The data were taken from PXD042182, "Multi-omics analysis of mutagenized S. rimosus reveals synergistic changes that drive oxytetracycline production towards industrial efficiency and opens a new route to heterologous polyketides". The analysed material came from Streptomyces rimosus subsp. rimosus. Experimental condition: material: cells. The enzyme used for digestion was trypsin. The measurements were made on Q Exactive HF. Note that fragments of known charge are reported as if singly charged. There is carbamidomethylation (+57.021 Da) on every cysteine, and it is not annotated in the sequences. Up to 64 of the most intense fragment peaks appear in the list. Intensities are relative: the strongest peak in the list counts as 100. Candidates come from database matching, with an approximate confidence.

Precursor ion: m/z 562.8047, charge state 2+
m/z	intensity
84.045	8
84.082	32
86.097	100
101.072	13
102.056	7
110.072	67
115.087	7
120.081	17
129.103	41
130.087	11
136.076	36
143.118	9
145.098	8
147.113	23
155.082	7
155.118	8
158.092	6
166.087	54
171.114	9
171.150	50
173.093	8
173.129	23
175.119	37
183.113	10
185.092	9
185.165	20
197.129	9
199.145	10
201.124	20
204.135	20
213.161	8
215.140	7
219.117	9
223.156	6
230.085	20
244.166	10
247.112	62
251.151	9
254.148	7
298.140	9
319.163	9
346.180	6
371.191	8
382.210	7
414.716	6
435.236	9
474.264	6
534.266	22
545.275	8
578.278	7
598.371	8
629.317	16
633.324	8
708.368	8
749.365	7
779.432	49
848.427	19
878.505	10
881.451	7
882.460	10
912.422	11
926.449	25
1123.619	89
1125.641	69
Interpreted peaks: immonium K-NH3 = 84.082 | y1-H2O = 129.103 | y1-NH3 = 130.087 | immonium Y = 136.076 | y1 = 147.113 | b2-CH4SO = 183.113 | a2 = 219.117 | b2 = 247.112 | b3 = 346.180 | y7 = 779.432 | y8 = 878.505
Putative IDs:
#1 VM[Oxidation]VPTATYVK | fairly high
Molecular formula: C51H85N11O15S | Monoisotopic mass: 1123.5947 Da | Mass error: +0.1 ppm | Explained intensity: 23% | Bonds covered: 3 of 9 | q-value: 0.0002 | Stretches of unproven order: V1-M2, P4-V9